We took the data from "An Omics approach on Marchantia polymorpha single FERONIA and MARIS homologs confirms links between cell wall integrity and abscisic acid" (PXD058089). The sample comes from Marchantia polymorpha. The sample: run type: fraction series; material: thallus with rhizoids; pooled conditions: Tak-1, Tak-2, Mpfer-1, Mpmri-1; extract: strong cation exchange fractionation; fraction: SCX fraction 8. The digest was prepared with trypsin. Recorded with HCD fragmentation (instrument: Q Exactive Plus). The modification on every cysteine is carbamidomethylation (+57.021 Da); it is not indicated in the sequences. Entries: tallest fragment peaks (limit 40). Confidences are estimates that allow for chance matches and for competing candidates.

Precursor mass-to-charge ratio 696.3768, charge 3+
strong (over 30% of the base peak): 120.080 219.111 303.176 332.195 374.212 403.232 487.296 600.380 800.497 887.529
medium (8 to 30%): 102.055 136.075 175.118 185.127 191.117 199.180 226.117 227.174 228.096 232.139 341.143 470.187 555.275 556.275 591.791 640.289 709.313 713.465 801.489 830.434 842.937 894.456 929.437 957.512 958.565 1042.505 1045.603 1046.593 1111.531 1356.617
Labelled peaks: {"y(1)": 175.118, "y(2)": 232.139, "y(3)": 303.176, "y(4)": 374.212, "y(5)": 487.296, "y(6)": 600.380, "y(7)": 713.465, "y(8)": 800.497, "y(9)": 887.529, "y(10)": 958.565, "y(11)": 1045.603, "y(17)++": 842.937, "b(2)": 219.111, "b(3)": 332.195, "b(4)": 403.232, "b(9)": 929.437, "b(10)": 1042.505, "b(11)-H2O": 1111.531, "a(2)": 191.117, "AL internal": 185.127, "LL-CO internal": 199.180, "PQ internal": 226.117, "LL internal": 227.174, "PQD internal": 341.143, "PQDE internal": 470.187, "PQDEGL internal": 640.289, "imm E": 102.055, "imm F": 120.080}
Candidate: FALAPQDEGLSASSLLLAAGR - firm
PTMs: none | Molecular formula: C92H151N25O30 | Theoretical neutral mass: 2086.1059 Da | Mass error: +1.3 ppm | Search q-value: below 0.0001 | Precursor neutral mass: 2086.109 Da | Order taken from the database: F1-A2, P5-G9